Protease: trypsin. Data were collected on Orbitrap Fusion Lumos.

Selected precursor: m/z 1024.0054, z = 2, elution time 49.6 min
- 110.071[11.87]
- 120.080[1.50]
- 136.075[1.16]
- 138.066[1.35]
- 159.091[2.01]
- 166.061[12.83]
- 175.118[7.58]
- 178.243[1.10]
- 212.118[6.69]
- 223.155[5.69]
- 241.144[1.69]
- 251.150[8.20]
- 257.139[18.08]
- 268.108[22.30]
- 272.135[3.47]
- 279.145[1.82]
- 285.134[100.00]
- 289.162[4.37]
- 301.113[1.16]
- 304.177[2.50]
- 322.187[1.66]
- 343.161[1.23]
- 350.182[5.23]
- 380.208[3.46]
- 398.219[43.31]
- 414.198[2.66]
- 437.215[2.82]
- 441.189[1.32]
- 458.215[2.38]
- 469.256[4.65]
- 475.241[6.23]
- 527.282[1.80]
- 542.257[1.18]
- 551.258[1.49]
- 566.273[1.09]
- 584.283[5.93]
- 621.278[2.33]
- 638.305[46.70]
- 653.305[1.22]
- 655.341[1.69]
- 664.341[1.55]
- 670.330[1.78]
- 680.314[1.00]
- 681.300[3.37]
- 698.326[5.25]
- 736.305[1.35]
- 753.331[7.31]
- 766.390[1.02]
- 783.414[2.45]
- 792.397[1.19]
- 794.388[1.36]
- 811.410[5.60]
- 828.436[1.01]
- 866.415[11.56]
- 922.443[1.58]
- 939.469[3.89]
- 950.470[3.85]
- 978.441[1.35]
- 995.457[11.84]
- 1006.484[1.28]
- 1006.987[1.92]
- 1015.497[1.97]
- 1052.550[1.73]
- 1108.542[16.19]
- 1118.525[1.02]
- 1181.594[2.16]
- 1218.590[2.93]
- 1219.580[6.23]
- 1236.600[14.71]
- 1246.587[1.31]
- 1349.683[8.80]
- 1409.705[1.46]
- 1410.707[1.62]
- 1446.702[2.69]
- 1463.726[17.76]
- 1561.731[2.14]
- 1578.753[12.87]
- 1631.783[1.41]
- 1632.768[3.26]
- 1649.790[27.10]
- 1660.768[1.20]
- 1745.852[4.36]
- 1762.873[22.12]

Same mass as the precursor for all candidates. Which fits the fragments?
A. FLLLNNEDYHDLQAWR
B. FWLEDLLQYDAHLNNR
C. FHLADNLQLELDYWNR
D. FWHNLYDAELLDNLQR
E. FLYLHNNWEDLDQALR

Candidate C. The counts of b and y ions that match are 2 for A, 3 for B, 25 for C, 3 for D and 2 for E.

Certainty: confident
Fragment assignments: 110.071 = imm. H; 120.080 = imm. F; 136.075 = imm. Y; 159.091 = imm. W; 175.118 = y1; 223.155 = HL-28 internal; 251.150 = HL internal; 257.139 = a2; 272.135 = y2-17; 285.134 = b2; 289.162 = y2; 301.113 = ADN internal; 322.187 = HLA internal; 343.161 = DNL internal; 380.208 = b3-18; 398.219 = b3; 414.198 = LADN internal; 437.215 = HLAD internal; 458.215 = y3-17; 469.256 = b4; 475.241 = y3; 566.273 = b5-18; 584.283 = b5; 621.278 = y4-17; 638.305 = y4; 670.330 = a6; 680.314 = b6-18; 681.300 = b6-17; 698.326 = b6; 736.305 = y5-17; 753.331 = y5; 783.414 = a7; 794.388 = b7-17; 811.410 = b7; 866.415 = y6; 922.443 = b8-17; 939.469 = b8; 950.470 = y15^2; 995.457 = y7; 1015.497 = prec-17^2; 1052.550 = b9; 1108.542 = y8; 1181.594 = b10; 1218.590 = y9-18; 1219.580 = y9-17; 1236.600 = y9; 1349.683 = y10; 1409.705 = b12; 1410.707 = b12+i; 1446.702 = y11-17; 1463.726 = y11; 1561.731 = y12-17; 1578.753 = y12; 1631.783 = y13-18; 1632.768 = y13-17; 1649.790 = y13; 1745.852 = y14-17; 1762.873 = y14